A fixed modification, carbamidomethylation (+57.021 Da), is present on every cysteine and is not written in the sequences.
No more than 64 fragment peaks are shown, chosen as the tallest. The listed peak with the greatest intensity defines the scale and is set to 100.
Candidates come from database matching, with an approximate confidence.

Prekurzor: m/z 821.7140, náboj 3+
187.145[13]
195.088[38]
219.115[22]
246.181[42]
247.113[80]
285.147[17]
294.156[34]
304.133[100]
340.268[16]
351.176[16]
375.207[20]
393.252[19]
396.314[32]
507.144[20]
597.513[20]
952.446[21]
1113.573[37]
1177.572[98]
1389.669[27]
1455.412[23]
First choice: VGHGEPSDRADVVMSMATDDFVK (prob. 0.60); or something else (prob. 0.40)
Observed mass: 2462.120 Da
Peak identities:
246.18 y2
393.25 y3
294.16 b3
351.18 b4

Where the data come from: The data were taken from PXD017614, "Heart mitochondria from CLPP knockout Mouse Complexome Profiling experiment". The sample was sourced from Mus musculus. For digestion, trypsin was used. Which instrument? Q Exactive. Charge deconvolution was applied to those fragments whose charge was readable.